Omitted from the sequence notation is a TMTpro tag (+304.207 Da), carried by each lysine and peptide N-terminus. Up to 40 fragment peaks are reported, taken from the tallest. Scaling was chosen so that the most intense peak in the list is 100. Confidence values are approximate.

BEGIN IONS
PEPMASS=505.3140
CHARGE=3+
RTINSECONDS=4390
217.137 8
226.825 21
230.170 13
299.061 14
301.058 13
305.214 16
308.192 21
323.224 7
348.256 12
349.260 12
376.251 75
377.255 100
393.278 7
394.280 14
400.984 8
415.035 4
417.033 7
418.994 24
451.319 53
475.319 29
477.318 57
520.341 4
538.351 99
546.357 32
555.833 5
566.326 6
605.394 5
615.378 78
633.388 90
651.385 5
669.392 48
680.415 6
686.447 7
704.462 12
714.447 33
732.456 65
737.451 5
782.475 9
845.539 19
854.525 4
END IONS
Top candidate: AVASVLMSK 99%
Modified residues: only the fixed ones
Molecular formula: C55[13C]14H122N12[15N]4O18S
Mass error: +0.5 ppm
Matched intensity: 65%
Bond coverage: 8 of 8
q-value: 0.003
Order taken from the database: none
Fragment ions: {"whole tag": 305.21, "a1": 348.26, "b1": 376.25, "y1": 451.32, "b2": 475.32, "y2-H2O": 520.34, "y2": 538.35, "b3": 546.36, "a4": 605.39, "b4-H2O": 615.38, "b4": 633.39, "y3-H2O": 651.39, "y3": 669.39, "a5": 704.46, "b5-H2O": 714.45, "b5": 732.46, "y4": 782.48, "b6": 845.54}

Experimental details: The proteins had been digested by trypsin. The instrument used was Orbitrap Fusion Lumos.